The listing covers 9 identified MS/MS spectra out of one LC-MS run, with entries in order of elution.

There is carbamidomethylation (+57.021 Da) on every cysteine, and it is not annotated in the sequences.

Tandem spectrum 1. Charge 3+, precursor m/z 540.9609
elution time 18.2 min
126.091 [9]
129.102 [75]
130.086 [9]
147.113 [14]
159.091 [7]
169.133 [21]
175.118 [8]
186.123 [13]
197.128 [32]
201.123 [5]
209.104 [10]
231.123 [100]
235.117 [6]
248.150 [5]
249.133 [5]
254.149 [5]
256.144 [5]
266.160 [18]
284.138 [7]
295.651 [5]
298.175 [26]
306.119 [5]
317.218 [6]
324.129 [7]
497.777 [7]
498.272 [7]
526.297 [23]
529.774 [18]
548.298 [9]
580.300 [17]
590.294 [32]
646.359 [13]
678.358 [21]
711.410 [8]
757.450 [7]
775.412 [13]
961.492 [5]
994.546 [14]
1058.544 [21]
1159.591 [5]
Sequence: KHPVTPWGKPAM[Oxidation]GAK
Est. probability: 0.99
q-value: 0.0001 | Species: Moorella thermoacetica
Fragment annotation: 147.113 [y1]; 590.294 [y6]; 295.651 [y6(2+)]; 775.412 [y8]; 961.492 [y9]; 1058.544 [y10]; 529.774 [y10(2+)]; 1159.591 [y11]; 580.300 [y11(2+)]; 678.358 [y13(2+)]; 266.160 [b2]; 129.102 [y1-H2O]; 130.086 [y1-NH3]; 201.123 [y2-NH3]; 526.297 [y6-CH4SO]; 711.410 [y8-CH4SO]; 994.546 [y10-CH4SO]; 497.777 [y10-CH4SO(2+)]; 548.298 [y11-CH4SO(2+)]; 646.359 [y13-CH4SO(2+)]; 248.150 [b2-H2O]; 249.133 [b2-NH3]; 298.175 [internal PVT]; 159.091 [imm W]

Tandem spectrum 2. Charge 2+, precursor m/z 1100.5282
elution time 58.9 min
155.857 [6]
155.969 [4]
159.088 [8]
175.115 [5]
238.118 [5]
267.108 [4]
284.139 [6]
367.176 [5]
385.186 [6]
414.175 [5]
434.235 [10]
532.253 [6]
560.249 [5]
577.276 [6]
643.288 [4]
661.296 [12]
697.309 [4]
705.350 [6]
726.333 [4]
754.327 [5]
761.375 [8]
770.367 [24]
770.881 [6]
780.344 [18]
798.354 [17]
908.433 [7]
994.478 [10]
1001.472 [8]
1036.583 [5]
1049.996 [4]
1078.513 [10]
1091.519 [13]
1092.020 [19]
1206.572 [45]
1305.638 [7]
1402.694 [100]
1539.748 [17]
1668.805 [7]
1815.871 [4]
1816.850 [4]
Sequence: TPWFEHPVPFQEAAETGTR
Est. probability: 0.99
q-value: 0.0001 | Species: Moorella thermoacetica
Fragment annotation: 434.235 [y4]; 705.350 [y7]; 1206.572 [y11]; 1305.638 [y12]; 1402.694 [y13]; 1539.748 [y14]; 1668.805 [y15]; 1815.871 [y16]; 908.433 [y16(2+)]; 1001.472 [y17(2+)]; 1049.996 [y18(2+)]; 385.186 [b3]; 532.253 [b4]; 661.296 [b5]; 798.354 [b6]; 994.478 [b8]; 1091.519 [b9]; 761.375 [y14-H2O(2+)]; 367.176 [b3-H2O]; 643.288 [b5-H2O]; 780.344 [b6-H2O]; 1092.020 [precursor-NH3(2+)]; 267.108 [internal EH]; 284.139 [internal PW]; 414.175 [internal FEH]; 560.249 [internal PWFE]; 697.309 [internal PWFEH]

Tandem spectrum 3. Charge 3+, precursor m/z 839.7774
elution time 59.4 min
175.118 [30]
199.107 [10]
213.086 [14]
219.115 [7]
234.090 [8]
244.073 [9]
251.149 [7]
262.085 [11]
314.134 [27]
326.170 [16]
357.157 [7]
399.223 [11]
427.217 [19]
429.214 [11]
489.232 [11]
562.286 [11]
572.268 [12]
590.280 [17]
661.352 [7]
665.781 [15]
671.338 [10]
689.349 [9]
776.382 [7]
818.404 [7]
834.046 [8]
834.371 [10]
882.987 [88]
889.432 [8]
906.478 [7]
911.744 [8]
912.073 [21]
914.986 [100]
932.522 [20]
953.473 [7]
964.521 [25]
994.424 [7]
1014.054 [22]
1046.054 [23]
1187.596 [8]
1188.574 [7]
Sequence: TPDLYVPGTQLVGTAEM[Oxidation]GQLVRR
Est. probability: 0.90
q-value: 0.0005
Fragment annotation: 175.118 [y1]; 914.986 [y17(2+)]; 964.521 [y18(2+)]; 1046.054 [y19(2+)]; 199.107 [b2]; 314.134 [b3]; 427.217 [b4]; 590.280 [b5]; 689.349 [b6]; 882.987 [y17-CH4SO(2+)]; 906.478 [y17-NH3(2+)]; 932.522 [y18-CH4SO(2+)]; 1014.054 [y19-CH4SO(2+)]; 572.268 [b5-H2O]; 671.338 [b6-H2O]; 399.223 [a4]; 562.286 [a5]; 661.352 [a6]; 213.086 [internal PD]; 326.170 [internal PDL]; 489.232 [internal PDLY]

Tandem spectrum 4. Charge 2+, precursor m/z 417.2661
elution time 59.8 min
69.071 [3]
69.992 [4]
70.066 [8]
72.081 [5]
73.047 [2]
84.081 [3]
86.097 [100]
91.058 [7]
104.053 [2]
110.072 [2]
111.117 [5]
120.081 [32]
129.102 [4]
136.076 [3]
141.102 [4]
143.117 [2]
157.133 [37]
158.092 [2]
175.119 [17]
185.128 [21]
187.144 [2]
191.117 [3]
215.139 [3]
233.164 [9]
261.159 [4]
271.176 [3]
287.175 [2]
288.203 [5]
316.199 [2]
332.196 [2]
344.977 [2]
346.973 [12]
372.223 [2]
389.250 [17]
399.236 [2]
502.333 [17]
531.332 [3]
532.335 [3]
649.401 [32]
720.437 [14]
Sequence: LAFLTLR
Est. probability: 0.99
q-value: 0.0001
Fragment annotation: 175.119 [y1]; 288.203 [y2]; 389.250 [y3]; 502.333 [y4]; 649.401 [y5]; 720.437 [y6]; 185.128 [b2]; 332.196 [b3]; 158.092 [y1-NH3]; 271.176 [y2-NH3]; 372.223 [y3-NH3]; 316.199 [y5-H2O(2+)]; 157.133 [a2]; 187.144 [internal LT-CO]; 215.139 [internal LT]; 233.164 [internal FL-CO]; 261.159 [internal FL]; 86.097 [imm L/I]; 120.081 [imm F]

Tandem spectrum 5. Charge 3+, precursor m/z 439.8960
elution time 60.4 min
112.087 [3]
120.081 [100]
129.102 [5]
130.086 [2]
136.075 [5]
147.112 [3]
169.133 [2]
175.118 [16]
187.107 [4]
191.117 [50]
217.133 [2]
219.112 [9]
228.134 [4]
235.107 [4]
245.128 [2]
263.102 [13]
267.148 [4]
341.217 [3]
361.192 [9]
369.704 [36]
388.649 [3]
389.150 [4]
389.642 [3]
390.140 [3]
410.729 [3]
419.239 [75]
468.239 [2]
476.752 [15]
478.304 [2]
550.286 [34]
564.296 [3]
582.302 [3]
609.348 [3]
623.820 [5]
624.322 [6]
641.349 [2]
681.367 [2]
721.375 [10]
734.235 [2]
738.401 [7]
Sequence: AFFDVPFYRR
Est. probability: 0.99
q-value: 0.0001 | Species: Moorella thermoacetica
Fragment annotation: 175.118 [y1]; 641.349 [y4]; 738.401 [y5]; 369.704 [y5(2+)]; 419.239 [y6(2+)]; 476.752 [y7(2+)]; 550.286 [y8(2+)]; 623.820 [y9(2+)]; 219.112 [b2]; 624.322 [y4-NH3]; 721.375 [y5-NH3]; 361.192 [y5-NH3(2+)]; 410.729 [y6-NH3(2+)]; 468.239 [y7-NH3(2+)]; 191.117 [a2]; 217.133 [internal PF-CO]; 235.107 [internal FD-CO]; 245.128 [internal PF]; 263.102 [internal FD]; 112.087 [imm R-NH3]; 120.081 [imm F]; 136.075 [imm Y]

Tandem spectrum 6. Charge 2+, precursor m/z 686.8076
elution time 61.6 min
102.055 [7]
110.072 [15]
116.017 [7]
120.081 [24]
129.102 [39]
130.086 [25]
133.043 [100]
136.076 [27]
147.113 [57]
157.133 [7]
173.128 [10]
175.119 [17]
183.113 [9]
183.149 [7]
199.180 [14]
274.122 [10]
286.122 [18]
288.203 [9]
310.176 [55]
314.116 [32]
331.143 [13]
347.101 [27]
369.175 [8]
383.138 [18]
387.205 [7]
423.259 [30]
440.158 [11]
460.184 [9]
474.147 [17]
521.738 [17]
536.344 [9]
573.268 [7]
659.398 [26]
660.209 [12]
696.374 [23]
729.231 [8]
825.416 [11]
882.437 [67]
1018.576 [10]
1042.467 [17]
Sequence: CGLCGECILYK
Est. probability: 0.99
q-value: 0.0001
Fragment annotation: 147.113 [y1]; 310.176 [y2]; 423.259 [y3]; 536.344 [y4]; 696.374 [y5]; 825.416 [y6]; 882.437 [y7]; 1042.467 [y8]; 521.738 [y8(2+)]; 331.143 [b3]; 129.102 [y1-H2O]; 130.086 [y1-NH3]; 133.043 [a1]; 274.122 [internal LC]; 347.101 [internal CGE]; 387.205 [internal CIL]; 460.184 [internal LCGE]; 102.055 [imm E]; 136.076 [imm Y]

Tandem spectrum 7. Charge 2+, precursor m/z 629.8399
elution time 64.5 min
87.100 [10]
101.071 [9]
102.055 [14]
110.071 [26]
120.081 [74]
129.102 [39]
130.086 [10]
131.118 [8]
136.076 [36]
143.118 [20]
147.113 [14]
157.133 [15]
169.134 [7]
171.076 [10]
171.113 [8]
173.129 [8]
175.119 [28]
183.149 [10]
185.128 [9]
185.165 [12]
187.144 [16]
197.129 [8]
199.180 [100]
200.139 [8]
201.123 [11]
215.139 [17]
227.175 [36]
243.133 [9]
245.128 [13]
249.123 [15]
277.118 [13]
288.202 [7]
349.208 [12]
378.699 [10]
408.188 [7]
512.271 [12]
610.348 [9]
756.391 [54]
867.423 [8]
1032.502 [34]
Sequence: LIFEPFYTTK
Est. probability: 0.99
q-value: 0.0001
Fragment annotation: 147.113 [y1]; 349.208 [y3]; 512.271 [y4]; 756.391 [y6]; 378.699 [y6(2+)]; 1032.502 [y8]; 227.175 [b2]; 129.102 [y1-H2O]; 130.086 [y1-NH3]; 867.423 [y7-H2O]; 199.180 [a2]; 245.128 [internal PF]; 249.123 [internal FE-CO]; 277.118 [internal FE]; 408.188 [internal PFY]; 102.055 [imm E]; 120.081 [imm F]; 136.076 [imm Y]

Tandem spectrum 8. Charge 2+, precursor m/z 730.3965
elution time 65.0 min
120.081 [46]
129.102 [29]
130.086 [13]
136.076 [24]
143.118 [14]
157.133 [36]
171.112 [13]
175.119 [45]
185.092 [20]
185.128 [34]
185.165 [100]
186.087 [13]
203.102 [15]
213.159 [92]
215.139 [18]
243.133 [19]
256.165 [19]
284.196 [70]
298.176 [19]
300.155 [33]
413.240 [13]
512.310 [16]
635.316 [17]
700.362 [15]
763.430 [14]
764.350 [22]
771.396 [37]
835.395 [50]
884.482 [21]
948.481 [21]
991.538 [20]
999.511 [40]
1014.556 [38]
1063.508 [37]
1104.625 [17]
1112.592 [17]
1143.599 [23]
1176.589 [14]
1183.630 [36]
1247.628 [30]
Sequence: IVALDIAEAM[Oxidation]LER
Est. probability: 0.99
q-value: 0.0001
Fragment annotation: 175.119 [y1]; 635.316 [y5]; 835.395 [y7]; 948.481 [y8]; 1063.508 [y9]; 1176.589 [y10]; 1247.628 [y11]; 213.159 [b2]; 284.196 [b3]; 512.310 [b5]; 700.362 [y6-CH4SO]; 771.396 [y7-CH4SO]; 884.482 [y8-CH4SO]; 999.511 [y9-CH4SO]; 1112.592 [y10-CH4SO]; 1183.630 [y11-CH4SO]; 185.165 [a2]; 143.118 [internal VA-CO]; 157.133 [internal AL-CO]; 171.112 [internal VA]; 185.128 [internal AL]; 215.139 [internal LE-CO]; 243.133 [internal LE]; 300.155 [internal ALD]; 413.240 [internal ALDI]

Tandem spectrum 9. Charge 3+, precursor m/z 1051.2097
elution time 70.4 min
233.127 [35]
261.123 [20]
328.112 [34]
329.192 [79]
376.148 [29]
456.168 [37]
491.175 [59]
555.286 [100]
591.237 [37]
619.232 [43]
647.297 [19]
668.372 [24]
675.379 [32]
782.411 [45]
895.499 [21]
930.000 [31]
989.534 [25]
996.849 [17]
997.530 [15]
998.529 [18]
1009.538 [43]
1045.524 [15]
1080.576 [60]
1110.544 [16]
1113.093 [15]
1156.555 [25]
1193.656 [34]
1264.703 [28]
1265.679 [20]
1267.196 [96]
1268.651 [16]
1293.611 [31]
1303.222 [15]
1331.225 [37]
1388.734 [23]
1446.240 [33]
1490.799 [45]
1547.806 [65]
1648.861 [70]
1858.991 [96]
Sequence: YPDNGAPVLVEHPITGPEALANLNLPEPGR selected as M+1
Est. probability: 0.90
Fragment annotation: 329.192 [y3]; 555.286 [y5]; 668.372 [y6]; 782.411 [y7]; 895.499 [y8]; 1009.538 [y9]; 1080.576 [y10]; 1193.656 [y11]; 1264.703 [y12]; 1490.799 [y14]; 1547.806 [y15]; 1648.861 [y16]; 1858.991 [y18]; 930.000 [y18(2+)]; 998.529 [y19(2+)]; 1267.196 [y24(2+)]; 1331.225 [y26(2+)]; 261.123 [b2]; 376.148 [b3]; 989.534 [y19-H2O(2+)]; 233.127 [a2]; 675.379 [internal PVLVEH]

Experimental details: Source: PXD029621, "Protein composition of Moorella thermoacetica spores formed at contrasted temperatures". Source species: Moorella thermoacetica ATCC 39073. Spores lysed by bead beating, proteins given a short SDS-PAGE migration and in-gel trypsin digestion; nanoLC C18 75-min gradient on a Q Exactive Plus, data-dependent HCD, label-free spectral counting. Experimental condition: strain: ATCC 39073; material: spores; treatment: sporulation at 55 °C; medium: meat liver agar; extract: total spore protein extract. Proteins were digested with trypsin. Fragmentation was carried out by HCD, with Exactive Plus as the instrument.